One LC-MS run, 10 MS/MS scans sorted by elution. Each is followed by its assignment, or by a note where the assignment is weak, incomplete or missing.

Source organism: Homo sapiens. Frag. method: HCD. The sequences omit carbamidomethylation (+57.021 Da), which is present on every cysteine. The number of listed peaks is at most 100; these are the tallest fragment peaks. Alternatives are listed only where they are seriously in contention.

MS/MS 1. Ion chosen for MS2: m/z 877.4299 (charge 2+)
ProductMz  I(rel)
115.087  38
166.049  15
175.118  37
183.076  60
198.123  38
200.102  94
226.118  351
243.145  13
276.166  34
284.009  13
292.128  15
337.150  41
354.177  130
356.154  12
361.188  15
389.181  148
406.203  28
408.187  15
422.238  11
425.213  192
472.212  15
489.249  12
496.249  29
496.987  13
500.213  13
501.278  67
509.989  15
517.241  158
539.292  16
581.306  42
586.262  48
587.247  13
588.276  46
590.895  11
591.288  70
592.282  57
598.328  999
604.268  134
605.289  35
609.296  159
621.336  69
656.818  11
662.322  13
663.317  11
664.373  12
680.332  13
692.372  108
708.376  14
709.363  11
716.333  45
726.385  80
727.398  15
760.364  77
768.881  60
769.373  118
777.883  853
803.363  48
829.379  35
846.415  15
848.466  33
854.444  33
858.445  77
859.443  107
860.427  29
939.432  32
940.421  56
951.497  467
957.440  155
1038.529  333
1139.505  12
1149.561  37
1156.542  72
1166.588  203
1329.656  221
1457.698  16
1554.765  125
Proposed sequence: AQPQYQSPQQPPQTR
Match probability: 99%
Other contenders: n/a
Fragment matches:
  175.12 y1
  183.08 b2-17
  198.12 int QP-28
  200.10 b2
  226.12 int QP
  276.17 y2
  292.13 int QY
  354.18 int QPQ
  389.18 int PQY
  408.19 b4-17
  425.21 b4
  501.28 y4
  517.24 int QPQY
  581.31 y5-17
  588.28 b5
  598.33 y5
  604.27 int PQYQS
  656.82 y11-17^2+
  708.38 y6-18
  709.36 y6-17
  716.33 b6
  726.39 y6
  768.88 y13-18^2+
  769.37 y13-17^2+
  777.88 y13^2+
  803.36 b7
  854.44 y7
  951.50 y8
  1038.53 y9
  1139.51 b10-17
  1149.56 y10-17
  1156.54 b10
  1166.59 y10
  1329.66 y11
  1457.70 y12
  1554.77 y13

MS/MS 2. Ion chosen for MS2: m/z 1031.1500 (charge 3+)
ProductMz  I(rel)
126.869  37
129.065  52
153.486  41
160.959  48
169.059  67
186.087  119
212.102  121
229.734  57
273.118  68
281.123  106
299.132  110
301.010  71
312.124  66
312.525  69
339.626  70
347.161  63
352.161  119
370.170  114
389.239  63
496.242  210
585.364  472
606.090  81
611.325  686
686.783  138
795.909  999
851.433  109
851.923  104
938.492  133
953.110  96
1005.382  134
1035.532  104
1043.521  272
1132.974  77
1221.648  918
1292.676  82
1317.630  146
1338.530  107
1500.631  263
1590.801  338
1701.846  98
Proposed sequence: GQSGGAGSDSNSPGNVQPNSAPSVESHPVLEK via the M+1 peak
Match probability: 90%
Other contenders: n/a
Fragment matches:
  129.07 int GA
  169.06 b2-17
  186.09 b2
  212.10 int PN
  273.12 b3
  281.12 int NSP-18
  299.13 int NSP
  370.17 int PNSA
  389.24 y3
  585.36 y5
  611.33 y11^2+
  795.91 y15^2+
  851.43 y16-17^2+
  938.49 y8
  1005.38 b12
  1043.52 y20^2+
  1221.65 y11
  1292.68 y12
  1500.63 b17
  1590.80 y15
  1701.85 y16-17

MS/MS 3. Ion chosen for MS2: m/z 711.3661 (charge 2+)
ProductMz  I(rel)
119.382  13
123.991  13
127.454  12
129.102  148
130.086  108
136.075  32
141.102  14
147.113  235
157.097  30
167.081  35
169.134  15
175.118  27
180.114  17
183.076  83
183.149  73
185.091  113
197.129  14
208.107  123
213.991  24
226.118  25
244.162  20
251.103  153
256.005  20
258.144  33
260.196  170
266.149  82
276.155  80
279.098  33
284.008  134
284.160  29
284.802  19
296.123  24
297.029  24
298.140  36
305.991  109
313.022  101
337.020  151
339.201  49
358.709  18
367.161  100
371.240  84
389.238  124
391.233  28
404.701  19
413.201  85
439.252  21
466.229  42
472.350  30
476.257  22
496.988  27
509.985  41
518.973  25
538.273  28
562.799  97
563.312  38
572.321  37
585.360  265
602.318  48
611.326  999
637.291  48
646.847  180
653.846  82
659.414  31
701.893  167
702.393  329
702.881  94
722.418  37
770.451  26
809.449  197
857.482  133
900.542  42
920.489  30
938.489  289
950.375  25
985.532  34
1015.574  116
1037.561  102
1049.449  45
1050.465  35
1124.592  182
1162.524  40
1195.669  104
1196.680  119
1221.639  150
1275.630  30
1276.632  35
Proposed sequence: (ac)-SAPSVESHPVLEK
Match probability: 99%
Other contenders: n/a
Fragment matches:
  129.10 y1-18
  130.09 y1-17
  147.11 y1
  157.10 int PS-28
  167.08 int PS-18
  169.13 int PV-28
  183.08 b2-18
  185.09 int PS
  197.13 int PV
  258.14 y2-18
  266.15 int PSV-18
  276.16 y2
  284.16 int PSV
  298.14 b3
  367.16 b4-18
  389.24 y3
  413.20 int PSVE
  439.25 int PVLE
  466.23 b5-18
  562.80 y10^2+
  585.36 y5
  602.32 y11-18^2+
  611.33 y11^2+
  637.29 int PSVESH
  646.85 y12^2+
  722.42 y6
  809.45 y7
  920.49 y8-18
  938.49 y8
  1037.56 y9
  1124.59 y10
  1221.64 y11
  1275.63 b12
  1276.63 b12 isotope

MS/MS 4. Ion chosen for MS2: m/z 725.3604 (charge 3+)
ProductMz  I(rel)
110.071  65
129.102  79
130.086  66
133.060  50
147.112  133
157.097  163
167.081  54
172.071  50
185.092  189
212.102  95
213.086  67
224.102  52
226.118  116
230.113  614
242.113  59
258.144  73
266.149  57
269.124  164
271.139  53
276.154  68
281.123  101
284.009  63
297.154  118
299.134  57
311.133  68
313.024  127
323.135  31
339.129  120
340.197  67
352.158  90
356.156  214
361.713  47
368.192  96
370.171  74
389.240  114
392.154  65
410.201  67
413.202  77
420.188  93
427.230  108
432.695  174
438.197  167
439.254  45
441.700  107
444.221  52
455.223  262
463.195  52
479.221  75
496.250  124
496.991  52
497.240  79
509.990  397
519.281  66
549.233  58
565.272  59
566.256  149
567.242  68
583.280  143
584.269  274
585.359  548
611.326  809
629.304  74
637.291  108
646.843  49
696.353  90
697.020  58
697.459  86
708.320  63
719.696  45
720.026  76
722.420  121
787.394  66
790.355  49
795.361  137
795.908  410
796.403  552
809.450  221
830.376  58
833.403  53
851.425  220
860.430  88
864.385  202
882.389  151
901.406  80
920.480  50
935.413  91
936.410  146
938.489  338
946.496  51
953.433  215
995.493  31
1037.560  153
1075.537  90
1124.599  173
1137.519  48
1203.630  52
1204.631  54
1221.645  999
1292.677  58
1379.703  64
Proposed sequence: SPGNVQPN(deam)SAPSVESHPVLEK
Match probability: 60%
Other contenders: SPGNVQ(deam)PNSAPSVESHPVLEK (confidence 40%)
Positional isomers that this scan does not fully resolve.
Fragment matches for the first candidate:
  110.07 imm(H)
  129.10 y1-18
  130.09 y1-17
  147.11 y1
  157.10 a2
  167.08 b2-18
  172.07 int GN
  185.09 b2
  213.09 int PN(deam)
  224.10 b3-18
  226.12 int QP
  242.11 b3
  258.14 y2-18
  269.12 int PGN
  271.14 int GNV
  276.15 y2
  339.13 b4-17
  356.16 b4
  361.71 y6^2+
  368.19 int PGNV
  389.24 y3
  413.20 int PSVE
  427.23 a5
  438.20 b5-17
  439.25 int PVLE
  455.22 b5
  496.25 int PGNVQ
  519.28 y9^2+
  565.27 b6-18
  566.26 b6-17
  583.28 b6
  585.36 y5
  611.33 y11^2+
  637.29 int PSVESH
  646.84 y12^2+
  696.35 y20^3+
  719.70 precursor-17^3+
  720.03 precursor-17^3+ isotope
  722.42 y6
  787.39 y15-18^2+
  795.36 b8
  796.40 y15^2+
  809.45 y7
  851.43 y16-18^2+
  860.43 y16^2+
  864.39 b9-18
  882.39 b9
  920.48 y8-18
  935.41 b10-18
  936.41 b10-17
  938.49 y8
  953.43 b10
  995.49 y19^2+
  1037.56 y9
  1124.60 y10
  1137.52 b12
  1203.63 y11-18
  1204.63 y11-17
  1221.65 y11
  1292.68 y12
  1379.70 y13

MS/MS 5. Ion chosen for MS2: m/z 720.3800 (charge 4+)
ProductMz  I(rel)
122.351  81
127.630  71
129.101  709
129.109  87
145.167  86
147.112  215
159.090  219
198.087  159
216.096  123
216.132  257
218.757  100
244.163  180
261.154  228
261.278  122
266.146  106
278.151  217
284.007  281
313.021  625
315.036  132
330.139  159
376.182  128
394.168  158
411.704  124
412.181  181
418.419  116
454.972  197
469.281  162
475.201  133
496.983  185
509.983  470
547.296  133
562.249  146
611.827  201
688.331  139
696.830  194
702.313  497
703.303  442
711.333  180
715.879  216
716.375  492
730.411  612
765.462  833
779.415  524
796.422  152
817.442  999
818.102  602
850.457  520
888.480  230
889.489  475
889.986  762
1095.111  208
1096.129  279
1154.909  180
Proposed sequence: GGTNVNM(ox)PVSKPTSWAAIASKPAKPQPK
Match probability: 90%
Other contenders: n/a
Fragment matches:
  129.10 y1-18
  147.11 y1
  159.09 imm(W)
  198.09 b3-18
  216.10 b3
  244.16 y2
  330.14 b4
  412.18 b5-17
  469.28 y4
  715.88 precursor-18^4+
  730.41 y21^3+
  765.46 y7
  779.42 y22^3+
  817.44 y23^3+
  850.46 y24^3+
  888.48 y25^3+
  889.49 y17^2+
  889.99 y17^2+ isotope
  1095.11 y21^2+

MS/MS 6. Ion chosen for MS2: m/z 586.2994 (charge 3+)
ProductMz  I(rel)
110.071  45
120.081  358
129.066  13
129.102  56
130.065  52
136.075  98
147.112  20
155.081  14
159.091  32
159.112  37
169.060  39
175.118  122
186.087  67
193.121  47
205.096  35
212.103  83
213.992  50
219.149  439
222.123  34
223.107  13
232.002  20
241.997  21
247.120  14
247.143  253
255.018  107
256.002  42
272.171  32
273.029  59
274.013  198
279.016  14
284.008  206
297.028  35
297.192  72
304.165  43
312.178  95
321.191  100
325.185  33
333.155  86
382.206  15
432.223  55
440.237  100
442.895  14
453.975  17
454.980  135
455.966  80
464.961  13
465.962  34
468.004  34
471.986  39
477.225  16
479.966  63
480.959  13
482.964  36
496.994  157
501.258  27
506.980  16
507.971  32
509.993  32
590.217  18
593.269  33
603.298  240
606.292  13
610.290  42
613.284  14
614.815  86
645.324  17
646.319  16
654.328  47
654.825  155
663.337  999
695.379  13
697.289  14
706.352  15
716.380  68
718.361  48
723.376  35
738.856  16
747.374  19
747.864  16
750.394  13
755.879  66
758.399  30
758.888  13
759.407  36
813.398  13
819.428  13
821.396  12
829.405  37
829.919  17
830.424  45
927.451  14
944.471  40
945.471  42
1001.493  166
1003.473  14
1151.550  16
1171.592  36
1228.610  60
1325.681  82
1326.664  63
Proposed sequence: VFGQPGGLGNNIYQHR
Match probability: 99%
Other contenders: n/a
Fragment matches:
  110.07 imm(H)
  120.08 imm(F)
  136.08 imm(Y)
  155.08 int PG
  175.12 y1
  186.09 int GQ
  205.10 int FG
  212.10 int PGG
  219.15 a2
  247.14 b2
  304.17 b3
  312.18 y2
  325.19 int PGGL
  333.16 int FGQ
  382.21 int PGGLG
  432.22 b4
  440.24 y3
  603.30 y4
  606.29 y11-17^2+
  614.82 y11^2+
  654.83 y12-17^2+
  663.34 y12^2+
  716.38 y5
  747.37 y14-17^2+
  755.88 y14^2+
  813.40 y6-17
  829.41 y15^2+
  830.42 y6
  927.45 b10
  944.47 y7
  945.47 y7 isotope
  1001.49 y8
  1171.59 y10
  1228.61 y11
  1325.68 y12

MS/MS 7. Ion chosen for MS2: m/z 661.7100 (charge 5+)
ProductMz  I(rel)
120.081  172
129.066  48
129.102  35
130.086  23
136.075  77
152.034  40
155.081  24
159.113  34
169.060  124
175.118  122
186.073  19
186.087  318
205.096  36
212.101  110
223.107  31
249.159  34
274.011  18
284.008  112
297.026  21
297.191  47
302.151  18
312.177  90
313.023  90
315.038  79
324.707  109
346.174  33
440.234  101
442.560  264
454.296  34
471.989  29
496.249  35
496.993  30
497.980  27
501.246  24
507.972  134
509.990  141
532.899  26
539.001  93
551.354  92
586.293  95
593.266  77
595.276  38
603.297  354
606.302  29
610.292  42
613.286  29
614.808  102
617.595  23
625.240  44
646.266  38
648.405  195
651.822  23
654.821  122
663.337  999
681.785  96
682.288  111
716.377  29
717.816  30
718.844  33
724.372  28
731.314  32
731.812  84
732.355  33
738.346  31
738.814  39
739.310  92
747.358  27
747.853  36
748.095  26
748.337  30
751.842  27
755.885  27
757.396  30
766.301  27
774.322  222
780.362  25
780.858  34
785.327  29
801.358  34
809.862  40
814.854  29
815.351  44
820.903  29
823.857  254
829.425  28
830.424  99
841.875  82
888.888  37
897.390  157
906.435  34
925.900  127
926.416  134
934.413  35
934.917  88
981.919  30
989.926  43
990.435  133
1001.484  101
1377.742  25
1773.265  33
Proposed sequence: GQLSNGDHHFMHDAVFGQPGGLGNNIYQHR via the M+1 peak
Match probability: 90%
Other contenders: n/a
Fragment matches:
  120.08 imm(F)
  136.08 imm(Y)
  155.08 int PG
  169.06 b2-17
  175.12 y1
  186.09 b2
  205.10 int FG
  212.10 int PGG
  302.15 y4^2+
  312.18 y2
  440.23 y3
  442.56 y12^3+
  496.25 int PGGLGN
  501.25 y8^2+
  586.29 y10^2+
  603.30 y4
  606.30 y11-17^2+
  614.81 y11^2+
  617.60 b17^3+
  654.82 y12-17^2+
  663.34 y12^2+
  716.38 y5
  718.84 y13-17^2+
  747.36 y14-17^2+
  747.85 y14-17^2+ isotope
  755.89 y14^2+
  774.32 b14^2+
  814.85 b15-18^2+
  815.35 b15-17^2+
  820.90 y15-17^2+
  823.86 b15^2+
  830.42 y6
  888.89 b16-17^2+
  897.39 b16^2+
  925.90 b17^2+
  989.93 b18^2+
  990.44 b18^2+ isotope
  1001.48 y8

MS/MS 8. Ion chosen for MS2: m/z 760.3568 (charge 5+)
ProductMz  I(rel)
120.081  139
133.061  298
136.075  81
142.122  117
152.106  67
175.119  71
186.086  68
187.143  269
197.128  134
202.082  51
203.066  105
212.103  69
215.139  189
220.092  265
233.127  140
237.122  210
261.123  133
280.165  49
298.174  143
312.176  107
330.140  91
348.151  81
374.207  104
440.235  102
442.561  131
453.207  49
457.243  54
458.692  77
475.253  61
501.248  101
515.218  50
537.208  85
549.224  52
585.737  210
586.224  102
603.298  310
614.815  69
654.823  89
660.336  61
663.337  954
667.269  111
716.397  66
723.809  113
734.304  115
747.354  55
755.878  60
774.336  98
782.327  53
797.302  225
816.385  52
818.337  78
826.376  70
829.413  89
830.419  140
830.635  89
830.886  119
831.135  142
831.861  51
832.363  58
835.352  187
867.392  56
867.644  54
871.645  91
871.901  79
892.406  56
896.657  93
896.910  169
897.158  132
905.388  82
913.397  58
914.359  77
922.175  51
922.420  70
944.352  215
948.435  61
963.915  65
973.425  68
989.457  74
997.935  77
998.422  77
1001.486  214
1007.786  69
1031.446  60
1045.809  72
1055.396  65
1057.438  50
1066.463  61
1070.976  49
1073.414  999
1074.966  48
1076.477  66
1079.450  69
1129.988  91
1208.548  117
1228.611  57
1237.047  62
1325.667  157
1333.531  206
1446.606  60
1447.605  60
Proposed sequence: LTTYGQLSNGDHHFM(ox)HDAVFGQPGGLGNNIYQHR
Match probability: 90%
Other contenders: n/a
Fragment matches:
  120.08 imm(F)
  136.08 imm(Y)
  175.12 y1
  187.14 a2
  197.13 b2-18
  212.10 int PGG
  215.14 b2
  298.17 b3-18
  312.18 y2
  440.24 y3
  442.56 y12^3+
  501.25 y8^2+
  603.30 y4
  614.82 y11^2+
  654.82 y12-17^2+
  663.34 y12^2+
  755.88 y14^2+
  829.41 y15^2+
  830.42 y6
  1001.49 y8
  1007.79 y27^3+
  1070.98 b19^2+
  1208.55 b33^3+
  1228.61 y11
  1237.05 b22^2+
  1325.67 y12

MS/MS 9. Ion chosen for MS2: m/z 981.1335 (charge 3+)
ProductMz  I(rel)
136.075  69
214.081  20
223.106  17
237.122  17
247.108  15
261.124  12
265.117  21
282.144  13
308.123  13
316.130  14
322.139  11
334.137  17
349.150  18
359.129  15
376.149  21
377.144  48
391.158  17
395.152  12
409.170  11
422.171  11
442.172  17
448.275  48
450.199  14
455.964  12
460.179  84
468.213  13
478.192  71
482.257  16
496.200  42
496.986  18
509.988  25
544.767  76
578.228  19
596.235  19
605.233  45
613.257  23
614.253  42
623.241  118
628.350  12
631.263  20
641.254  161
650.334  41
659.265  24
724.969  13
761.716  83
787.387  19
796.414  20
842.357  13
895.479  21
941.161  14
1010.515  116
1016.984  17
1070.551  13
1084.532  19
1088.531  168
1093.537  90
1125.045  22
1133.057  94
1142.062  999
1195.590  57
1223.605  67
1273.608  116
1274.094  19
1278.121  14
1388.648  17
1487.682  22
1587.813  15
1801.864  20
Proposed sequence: GSSYTYPPSSLGGTVVDGQPGFHSDTLSK
Match probability: 90%
Other contenders: n/a
Fragment matches:
  136.08 imm(Y)
  214.08 b3-18
  237.12 int YT-28
  247.11 int YT-18
  261.12 int YP
  265.12 int YT
  282.14 int PPS
  377.14 b4-18
  395.15 b4
  448.28 y4
  478.19 b5-18
  482.26 int PPSSL
  496.20 b5
  544.77 y10^2+
  641.25 b6-18
  650.33 y6
  659.27 b6
  787.39 y7
  1084.53 y22-18^2+
  1088.53 y10
  1093.54 y22^2+
  1133.06 y23-18^2+
  1142.06 y23^2+
  1223.61 y24^2+
  1273.61 y12
  1388.65 y13
  1801.86 y18

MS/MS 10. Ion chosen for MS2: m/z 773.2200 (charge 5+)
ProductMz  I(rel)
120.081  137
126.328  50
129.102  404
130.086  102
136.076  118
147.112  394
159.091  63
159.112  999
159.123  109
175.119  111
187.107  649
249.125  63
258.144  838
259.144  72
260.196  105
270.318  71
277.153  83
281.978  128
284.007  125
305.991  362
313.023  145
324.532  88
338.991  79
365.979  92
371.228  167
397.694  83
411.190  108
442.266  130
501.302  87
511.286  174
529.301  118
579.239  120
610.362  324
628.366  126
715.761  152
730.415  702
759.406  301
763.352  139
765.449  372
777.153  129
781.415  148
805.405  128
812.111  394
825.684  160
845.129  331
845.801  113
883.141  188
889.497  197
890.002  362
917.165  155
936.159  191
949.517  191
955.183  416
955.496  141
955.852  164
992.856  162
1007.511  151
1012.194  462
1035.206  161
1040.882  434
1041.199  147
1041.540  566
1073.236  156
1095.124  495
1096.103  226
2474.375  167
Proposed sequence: SVALTGVLSGNGGTNVNMPVSKPTSWAAIASKPAKPQPK via the M+1 peak
Match probability: 80%
Other contenders: SVALTGVLSGN(deam)GGTNVNMPVSKPTSWAAIASKPAKPQPK (confidence 5%)
Fragment matches for the first candidate:
  129.10 y1-18
  130.09 y1-17
  147.11 y1
  159.09 imm(W)
  159.11 a2
  187.11 b2
  258.14 b3
  371.23 b4
  501.30 a6
  511.29 b6-18
  529.30 b6
  610.36 b7-18
  628.37 b7
  730.42 y21^3+
  765.45 y7
  812.11 y23^3+
  845.13 y24^3+
  883.14 y25^3+
  889.50 y17^2+
  890.00 y17^2+ isotope
  992.86 y29^3+
  1040.88 y31^3+
  1095.12 y21^2+